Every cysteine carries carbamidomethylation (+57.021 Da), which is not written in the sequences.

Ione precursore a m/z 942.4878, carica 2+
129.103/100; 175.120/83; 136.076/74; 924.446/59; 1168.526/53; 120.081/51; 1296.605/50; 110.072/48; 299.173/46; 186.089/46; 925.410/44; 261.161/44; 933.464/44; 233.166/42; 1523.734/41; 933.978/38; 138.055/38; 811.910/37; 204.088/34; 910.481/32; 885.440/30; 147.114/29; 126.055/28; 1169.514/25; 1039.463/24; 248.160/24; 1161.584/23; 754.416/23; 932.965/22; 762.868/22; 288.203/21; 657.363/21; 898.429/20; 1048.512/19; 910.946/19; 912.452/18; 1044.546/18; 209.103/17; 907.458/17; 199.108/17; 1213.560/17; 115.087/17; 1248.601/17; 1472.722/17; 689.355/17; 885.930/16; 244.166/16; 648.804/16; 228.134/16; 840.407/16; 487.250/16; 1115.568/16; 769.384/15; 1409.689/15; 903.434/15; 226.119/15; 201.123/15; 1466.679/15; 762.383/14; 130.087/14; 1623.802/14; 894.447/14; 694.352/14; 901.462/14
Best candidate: ANLLNNEAHAITM[Oxidation]QVTK
Confidence: 0.95
Modified residues: oxidation on M13
Monoisotopic mass: 1882.9571 Da
Explained intensity: 31%
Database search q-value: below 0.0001
Source protein: ATP-dependent DNA helicase Q1 (RECQL, P46063)
Protein positions: 576-592
Taxon: Homo sapiens
Residues the ladder does not order: A1-N2, N5-E7, H9-A10, T12-M13, Q14-V15
Identified fragments: y1-H2O 129.10 | imm. H 110.07 | b3 299.17 | b2 186.09 | precursor-H2O++ 933.46 | precursor-NH3++ 933.98 | precursor-CH4SO++ 910.48 | y1 147.11 | y2 248.16 | b11 1161.58 | b10 1048.51 | y9 1044.55 | y13 1472.72 | b8 840.41 | y10 1115.57 | b7 769.38 | b13 1409.69 | y1-NH3 130.09
Likely interfering peptide: IFVGGIKEDTEEYNLR, 2+, precursor 941.98. Ions: y1 175.12 | b2 261.16 | y2 288.20 | y5 694.35 | y7 924.45 | y8 1039.46 | y10 1296.61 | y13 1523.73

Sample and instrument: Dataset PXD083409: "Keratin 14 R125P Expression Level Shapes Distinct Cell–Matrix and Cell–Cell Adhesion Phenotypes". Organism(s): Homo sapiens. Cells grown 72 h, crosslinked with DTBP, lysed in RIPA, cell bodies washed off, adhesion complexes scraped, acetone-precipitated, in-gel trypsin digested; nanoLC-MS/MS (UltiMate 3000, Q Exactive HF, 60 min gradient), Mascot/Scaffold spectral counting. Sample details: material: integrin adhesion complexes from keratinocytes; time: 72 h culture; extract: DTBP-crosslinked integrin adhesion complex isolation, in-gel trypsin digestion. The peptides result from digestion with trypsin. The instrument in this experiment was Q Exactive HF.